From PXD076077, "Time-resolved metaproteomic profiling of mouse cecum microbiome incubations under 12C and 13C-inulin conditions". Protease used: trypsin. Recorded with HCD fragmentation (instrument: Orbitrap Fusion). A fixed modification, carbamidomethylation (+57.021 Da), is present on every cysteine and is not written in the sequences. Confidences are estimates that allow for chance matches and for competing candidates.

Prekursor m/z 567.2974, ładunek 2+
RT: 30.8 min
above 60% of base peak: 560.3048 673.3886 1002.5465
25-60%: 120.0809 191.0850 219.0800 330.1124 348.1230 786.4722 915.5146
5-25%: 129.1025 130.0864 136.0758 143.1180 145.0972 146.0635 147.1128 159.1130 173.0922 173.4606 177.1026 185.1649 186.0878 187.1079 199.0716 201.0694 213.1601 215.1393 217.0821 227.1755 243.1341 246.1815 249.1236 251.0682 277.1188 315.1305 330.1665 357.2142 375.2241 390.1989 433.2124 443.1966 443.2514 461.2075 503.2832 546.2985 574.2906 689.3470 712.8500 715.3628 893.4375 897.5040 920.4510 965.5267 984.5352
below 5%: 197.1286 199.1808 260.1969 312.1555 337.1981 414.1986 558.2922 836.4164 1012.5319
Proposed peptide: SMELLADINK (0.95)
Elemental formula: C48H84N12O17S | Share of listed intensity explained: 59% | Backbone bonds with an ion: 5 of 9 | Precursor neutral mass: 1132.580 Da
Interpreted peaks: 560.3048 is y5, 673.3886 is y6, 330.1124 is b3-H2O, 786.4722 is y7, 915.5146 is y8, 348.1230 is b3, 219.0800 is b2, 191.0850 is a2, 147.1128 is y1, 461.2075 is b4, 201.0694 is b2-H2O, 215.1393 is int. EL-CO, 129.1025 is y1-H2O, 130.0864 is y1-NH3, 433.2124 is a4, 546.2985 is a5, 574.2906 is b5, 357.2142 is y3-NH3, 243.1341 is int. EL, 227.1755 is int. LL, 897.5040 is y8-H2O, 443.1966 is b4-H2O, 414.1986 is int. ADIN, 199.1808 is int. LL-CO, 558.2922 is precursor-H2O(2+), 337.1981 is y6(2+)